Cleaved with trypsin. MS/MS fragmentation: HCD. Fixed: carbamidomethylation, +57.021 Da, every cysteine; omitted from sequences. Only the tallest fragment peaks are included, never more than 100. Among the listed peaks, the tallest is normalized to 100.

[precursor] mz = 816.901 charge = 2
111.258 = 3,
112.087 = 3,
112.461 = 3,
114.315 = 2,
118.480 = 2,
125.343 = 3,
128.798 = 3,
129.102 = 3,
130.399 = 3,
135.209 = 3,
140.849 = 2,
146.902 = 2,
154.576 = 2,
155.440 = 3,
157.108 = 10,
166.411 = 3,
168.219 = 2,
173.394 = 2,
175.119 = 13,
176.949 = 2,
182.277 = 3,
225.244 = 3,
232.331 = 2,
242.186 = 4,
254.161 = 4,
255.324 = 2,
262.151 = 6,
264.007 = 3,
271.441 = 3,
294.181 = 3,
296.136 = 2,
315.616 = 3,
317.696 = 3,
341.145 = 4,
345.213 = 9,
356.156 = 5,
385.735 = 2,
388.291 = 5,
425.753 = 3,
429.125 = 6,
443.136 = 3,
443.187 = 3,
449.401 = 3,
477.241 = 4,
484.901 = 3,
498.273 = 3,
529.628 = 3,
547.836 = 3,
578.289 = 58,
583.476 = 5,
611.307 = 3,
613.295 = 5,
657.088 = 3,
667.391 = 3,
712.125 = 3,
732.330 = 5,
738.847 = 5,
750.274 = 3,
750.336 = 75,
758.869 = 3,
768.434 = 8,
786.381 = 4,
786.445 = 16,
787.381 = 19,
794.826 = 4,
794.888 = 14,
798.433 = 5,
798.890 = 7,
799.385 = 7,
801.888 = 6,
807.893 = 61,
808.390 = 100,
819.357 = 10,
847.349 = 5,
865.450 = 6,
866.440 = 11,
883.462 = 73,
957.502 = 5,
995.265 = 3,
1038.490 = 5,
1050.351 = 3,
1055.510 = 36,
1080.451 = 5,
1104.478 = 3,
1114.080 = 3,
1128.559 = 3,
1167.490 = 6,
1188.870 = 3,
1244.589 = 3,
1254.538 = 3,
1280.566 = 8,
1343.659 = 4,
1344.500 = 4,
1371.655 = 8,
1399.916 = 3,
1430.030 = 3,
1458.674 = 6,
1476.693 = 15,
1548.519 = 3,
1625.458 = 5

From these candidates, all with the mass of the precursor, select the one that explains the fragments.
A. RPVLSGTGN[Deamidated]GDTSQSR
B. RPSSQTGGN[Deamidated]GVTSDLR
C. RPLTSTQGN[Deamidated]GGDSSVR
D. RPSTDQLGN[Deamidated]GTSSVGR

Choice A, RPVLSGTGN[Deamidated]GDTSQSR. Matches among the b and y ions: 16 for A, 5 for B, 5 for C and 5 for D.

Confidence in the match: 98%
Labelled peaks: 808.390 (parent-NH3^2) | 750.336 (y7) | 883.462 (b9) | 807.893 (parent-H2O^2) | 578.289 (y5) | 1055.510 (b11) | 1476.693 (y15) | 175.119 (y1) | 866.440 (b9-NH3) | 157.108 (y1-H2O) | 1280.566 (y13) | 1371.655 (b14) | 768.434 (b8) | 865.450 (b9-H2O) | 1458.674 (b15) | 1167.490 (y12) | 262.151 (y2) | 847.349 (y8-H2O) | 732.330 (y7-H2O) | 1080.451 (y11) | 738.847 (y15^2) | 613.295 (b13-H2O^2) | 1038.490 (b11-NH3) | 477.241 (y4) | 254.161 (b2) | 1343.659 (a14) | 112.087 (imm(R-NH3))